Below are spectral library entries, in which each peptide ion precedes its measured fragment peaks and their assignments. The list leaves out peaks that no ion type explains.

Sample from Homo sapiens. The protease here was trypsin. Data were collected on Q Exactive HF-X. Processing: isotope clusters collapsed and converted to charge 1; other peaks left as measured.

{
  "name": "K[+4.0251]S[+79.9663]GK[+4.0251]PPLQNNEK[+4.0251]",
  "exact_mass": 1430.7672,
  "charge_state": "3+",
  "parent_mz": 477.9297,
  "Mz": [259.171, 262.171, 293.664, 508.266, 527.817, 618.314, 619.302, 636.328, 749.417, 846.469, 925.513, 926.489, 943.517, 1183.668, 1201.677],
  "y": [0.367, 0.085, 0.064, 0.111, 0.054, 0.073, 0.131, 0.159, 0.118, 0.429, 0.073, 0.096, 1.000, 0.133, 0.190],
  "label": ["b3-H3PO4", "y2-H2O", "b5(2+)", "y4", "b10-H3PO4(2+)", "y5-H2O", "y5-NH3", "y5", "y6", "y7", "y8-H2O", "y8-NH3", "y8", "b11-H3PO4", "y11-H3PO4"]
}
Confidence: 0.99